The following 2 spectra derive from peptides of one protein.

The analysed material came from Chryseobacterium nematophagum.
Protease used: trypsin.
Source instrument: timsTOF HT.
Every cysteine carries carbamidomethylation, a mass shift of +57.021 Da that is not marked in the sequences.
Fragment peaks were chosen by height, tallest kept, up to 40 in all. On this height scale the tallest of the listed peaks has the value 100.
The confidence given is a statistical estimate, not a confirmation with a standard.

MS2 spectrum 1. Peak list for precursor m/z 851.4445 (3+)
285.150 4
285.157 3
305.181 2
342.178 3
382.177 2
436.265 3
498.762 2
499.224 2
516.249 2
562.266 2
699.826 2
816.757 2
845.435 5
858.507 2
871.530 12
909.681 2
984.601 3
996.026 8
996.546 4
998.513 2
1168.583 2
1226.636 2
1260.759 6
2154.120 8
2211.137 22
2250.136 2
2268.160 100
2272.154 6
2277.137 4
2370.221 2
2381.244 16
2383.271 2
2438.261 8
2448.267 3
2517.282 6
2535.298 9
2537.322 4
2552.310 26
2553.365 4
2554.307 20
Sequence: NGIGGYCDNVLEYLLPDKLLGTK
ID confidence: high, 99%
Peak assignments:
ion	m/z
b3	285.157
y3	305.181
b4	342.178
b5-NH3	382.177
y8++	436.265
b6	562.266
prec-H2O+++	845.435
y15++	858.507
y8	871.530
y9	984.601
y17++	996.026
y11	1260.759
y18	2154.120
y19	2211.137
y20-H2O	2250.136
y20	2268.160
y21	2381.244
y22	2438.261
prec	2552.310

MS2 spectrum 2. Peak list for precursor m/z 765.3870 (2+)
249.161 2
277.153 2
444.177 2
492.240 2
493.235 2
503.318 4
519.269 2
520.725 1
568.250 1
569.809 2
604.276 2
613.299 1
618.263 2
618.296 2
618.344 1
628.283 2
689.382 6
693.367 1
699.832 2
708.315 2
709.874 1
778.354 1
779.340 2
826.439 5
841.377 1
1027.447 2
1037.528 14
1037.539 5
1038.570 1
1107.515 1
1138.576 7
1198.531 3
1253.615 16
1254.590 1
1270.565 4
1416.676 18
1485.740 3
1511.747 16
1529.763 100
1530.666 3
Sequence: IYN[Deamidated]TPNHAN[Deamidated]ATAIK
ID confidence: high, 99%
Peak assignments:
ion	m/z
a2	249.161
b2	277.153
b4	493.235
y5	503.318
y10++	519.269
y12-H2O++	618.296
y6	618.344
y7	689.382
y13-H2O++	699.832
y8	826.439
b7	841.377
b9	1027.447
y10	1037.539
y11	1138.576
y12	1253.615
b12	1270.565
y13	1416.676
prec	1529.763

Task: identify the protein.
GEVED domain-containing protein (D1632_15945, A0A3M7LAN5).